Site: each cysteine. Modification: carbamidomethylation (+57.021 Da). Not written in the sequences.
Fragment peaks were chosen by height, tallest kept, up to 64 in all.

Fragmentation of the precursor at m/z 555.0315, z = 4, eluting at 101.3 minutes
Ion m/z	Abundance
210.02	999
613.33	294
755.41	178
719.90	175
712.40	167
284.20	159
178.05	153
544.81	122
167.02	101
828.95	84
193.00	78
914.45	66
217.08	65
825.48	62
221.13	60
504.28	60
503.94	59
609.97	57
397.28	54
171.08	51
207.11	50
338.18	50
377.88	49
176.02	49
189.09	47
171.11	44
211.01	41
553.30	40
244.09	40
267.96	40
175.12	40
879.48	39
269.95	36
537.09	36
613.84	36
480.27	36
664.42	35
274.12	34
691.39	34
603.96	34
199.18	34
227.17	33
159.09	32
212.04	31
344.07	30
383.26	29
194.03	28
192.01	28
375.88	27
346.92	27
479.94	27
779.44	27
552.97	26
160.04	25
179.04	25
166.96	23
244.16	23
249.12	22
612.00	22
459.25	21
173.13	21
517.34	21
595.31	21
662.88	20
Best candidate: TDNETFAGGVHPAIALREYR
Confidence: 0.99
Chemical formula: C97H149N29O31 | Calculated monoisotopic mass: 2216.0974 Da | Precursor error: -0.2 ppm | Intensity explained: 24% | Protein's organism: Homo sapiens | Termini: one end was not made by the enzyme
Peaks accounted for: 175.12 is y1, 338.18 is y2, 544.81 is y9(2+), 691.39 is y12(2+), 719.90 is y13(2+), 480.27 is y13(3+), 755.41 is y14(2+), 503.94 is y14(3+), 828.95 is y15(2+), 552.97 is y15(3+), 879.48 is y16(2+), 217.08 is b2, 189.09 is a2, 504.28 is y14(3+) iso1, 553.30 is y15(3+) iso1

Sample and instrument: Species listed for the study: Homo sapiens and Mus musculus. Proteins were subjected to digestion with trypsin. The data come from Q Exactive.